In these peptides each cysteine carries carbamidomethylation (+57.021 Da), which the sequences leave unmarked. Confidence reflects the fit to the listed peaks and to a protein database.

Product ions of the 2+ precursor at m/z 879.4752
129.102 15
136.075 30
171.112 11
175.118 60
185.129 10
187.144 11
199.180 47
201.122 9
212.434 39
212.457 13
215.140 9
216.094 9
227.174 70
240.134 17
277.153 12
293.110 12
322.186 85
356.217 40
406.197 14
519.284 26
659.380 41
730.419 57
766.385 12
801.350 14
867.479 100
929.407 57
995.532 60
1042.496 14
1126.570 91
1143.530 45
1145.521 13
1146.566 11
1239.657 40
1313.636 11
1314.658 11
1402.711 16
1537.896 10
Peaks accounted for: 136.075 imm(Y) | 175.118 y1 | 199.180 a2 | 201.122 internal-VT | 227.174 b2 | 277.153 internal-YL | 293.110 internal-EY | 356.217 b3 | 406.197 internal-LEY | 519.284 b4 | 659.380 y6 | 730.419 y7 | 766.385 y13^2+ | 867.479 y8 | 995.532 y9 | 1126.570 y10 | 1239.657 y11 | 1402.711 y12
Peptide: LLEYLMQHAGQVVTR (0.99)
PTMs: none; Explained intensity: 64%; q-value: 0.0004; Neutral mass: 1756.936 Da

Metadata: The sample was taken from Hyphomicrobium sp. MC8b. The sample: strain: MC8b; material: cells; medium: mineral minimal medium; time: exponential phase; genome: PRJEB40967. Peptides were produced with trypsin as the protease. The mass spectrometer used for acquisition was Q Exactive HF.